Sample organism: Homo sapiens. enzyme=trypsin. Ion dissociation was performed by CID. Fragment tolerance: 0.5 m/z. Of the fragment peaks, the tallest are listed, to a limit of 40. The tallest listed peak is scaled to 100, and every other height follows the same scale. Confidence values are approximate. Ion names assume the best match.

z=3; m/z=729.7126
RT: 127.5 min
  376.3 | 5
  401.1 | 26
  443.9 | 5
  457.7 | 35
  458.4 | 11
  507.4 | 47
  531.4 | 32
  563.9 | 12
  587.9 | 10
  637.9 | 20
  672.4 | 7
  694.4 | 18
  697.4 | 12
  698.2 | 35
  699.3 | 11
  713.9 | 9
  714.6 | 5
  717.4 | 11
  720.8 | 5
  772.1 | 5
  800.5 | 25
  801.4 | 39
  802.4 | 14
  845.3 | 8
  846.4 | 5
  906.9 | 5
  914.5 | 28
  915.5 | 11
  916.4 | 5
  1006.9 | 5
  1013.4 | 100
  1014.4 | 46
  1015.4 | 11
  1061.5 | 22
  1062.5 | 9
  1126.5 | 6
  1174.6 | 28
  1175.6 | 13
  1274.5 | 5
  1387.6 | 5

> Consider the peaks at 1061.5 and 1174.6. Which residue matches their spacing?
They sit 113.1 apart, and that matches leucine or isoleucine (L/I) (residue mass 113.1).

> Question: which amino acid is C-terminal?
Arginine [R].

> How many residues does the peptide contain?
16 residues long.

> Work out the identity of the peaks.
376.3 (y9^3); 457.7 (b6^2); 507.4 (y8^2); 531.4 (b7^2); 563.9 (y9^2); 587.9 (b8^2); 672.4 (b4); 698.2 (y5); 699.3 (y5 iso1); 801.4 (b5); 802.4 (b5 iso1); 845.3 (y6); 846.4 (y6 iso1); 914.5 (b6); 915.5 (b6 iso1); 1006.9 (b15^2); 1013.4 (y8); 1014.4 (y8 iso1); 1061.5 (b7); 1062.5 (b7 iso1); 1126.5 (y9); 1174.6 (b8); 1175.6 (b8 iso1)

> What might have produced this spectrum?
[TMT6plex]-SNLQEIFLPAFPC[Carbamidomethyl]HER (99%)

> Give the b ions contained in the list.
b4, b5, b6, b7, b8 and b15.